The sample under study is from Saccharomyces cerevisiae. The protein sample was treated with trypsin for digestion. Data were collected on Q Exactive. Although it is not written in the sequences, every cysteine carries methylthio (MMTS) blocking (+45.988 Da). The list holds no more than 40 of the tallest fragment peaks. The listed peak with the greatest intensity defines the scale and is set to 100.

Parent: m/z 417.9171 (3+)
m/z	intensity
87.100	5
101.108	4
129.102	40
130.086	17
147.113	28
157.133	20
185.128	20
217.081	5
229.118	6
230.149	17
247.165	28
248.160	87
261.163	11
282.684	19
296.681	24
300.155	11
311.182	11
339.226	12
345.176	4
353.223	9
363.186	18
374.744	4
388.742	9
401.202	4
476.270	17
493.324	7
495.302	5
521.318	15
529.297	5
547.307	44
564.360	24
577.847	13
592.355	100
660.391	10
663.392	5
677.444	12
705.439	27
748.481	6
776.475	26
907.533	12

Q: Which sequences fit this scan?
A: PGRPLAIALDTK
How sure: 99%
Other possibilities: none

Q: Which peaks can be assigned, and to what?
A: 147.11 y1 | 248.16 y2 | 363.19 y3 | 476.27 y4 | 547.31 y5 | 660.39 y6 | 577.85 y11^2 | 311.18 b3 | 521.32 b5 | 261.16 b5^2 | 592.36 b6 | 296.68 b6^2 | 705.44 b7 | 353.22 b7^2 | 776.48 b8 | 388.74 b8^2 | 129.10 y1-18 | 130.09 y1-17 | 230.15 y2-18 | 345.18 y3-18 | 529.30 y5-18 | 493.32 a5 | 564.36 a6 | 677.44 a7 | 748.48 a8 | 157.13 int LA-28 | 185.13 int LA | 217.08 int DT | 229.12 int LD | 300.16 int ALD | 401.20 int ALDT | 101.11 immonium K

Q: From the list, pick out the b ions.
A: b3, b5, b6, b7 and b8.